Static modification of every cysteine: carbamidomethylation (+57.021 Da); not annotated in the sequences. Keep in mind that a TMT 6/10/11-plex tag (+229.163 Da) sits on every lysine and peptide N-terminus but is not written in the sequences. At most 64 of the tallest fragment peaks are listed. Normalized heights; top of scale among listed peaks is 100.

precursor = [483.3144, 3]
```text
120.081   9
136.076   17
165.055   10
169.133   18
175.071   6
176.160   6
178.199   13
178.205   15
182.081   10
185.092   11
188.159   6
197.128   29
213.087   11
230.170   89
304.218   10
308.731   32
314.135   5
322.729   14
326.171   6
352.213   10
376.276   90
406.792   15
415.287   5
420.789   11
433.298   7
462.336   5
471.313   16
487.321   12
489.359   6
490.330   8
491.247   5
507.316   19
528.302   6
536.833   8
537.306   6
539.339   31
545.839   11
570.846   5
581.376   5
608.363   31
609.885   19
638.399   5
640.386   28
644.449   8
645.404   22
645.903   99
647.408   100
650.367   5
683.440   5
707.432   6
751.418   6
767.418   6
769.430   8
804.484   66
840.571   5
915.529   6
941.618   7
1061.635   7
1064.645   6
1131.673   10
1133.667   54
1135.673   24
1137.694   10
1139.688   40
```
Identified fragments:
mz,ion
376.276,y1+ +K
507.316,y2+ +M
608.363,y3+ +T
707.432,y4+ +V
804.484,y5+ +P
581.376,y6++ +K
644.449,b2+ +GK
322.729,b2++
840.571,b4+ +PV
420.789,b4++
941.618,b5+ +T
471.313,b5++
536.833,b6++ +M
230.170,tag ion
Match: GKPVTMK - very high
Mods: only the fixed ones; Formula: C57[13C]12H121N12[15N]3O15S; Calculated monoisotopic mass: 1446.9201 Da; Precursor mass error: +0.9 ppm; Bonds covered: 6 of 6; Order taken from the database: none

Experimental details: Sample: Mus musculus. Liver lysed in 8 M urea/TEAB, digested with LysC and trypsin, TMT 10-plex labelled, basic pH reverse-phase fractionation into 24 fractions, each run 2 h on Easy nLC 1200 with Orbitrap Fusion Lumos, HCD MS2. Sample details: run type: fraction series; material: liver; genotype: Hlcs floxed; time: 24 h fasted; tmt mix: eGFP-injected control and iCre-injected Hlcs liver knockout; fraction: 12. Proteins were proteolysed with trypsin. Instrument and fragmentation method: Orbitrap Fusion Lumos, HCD.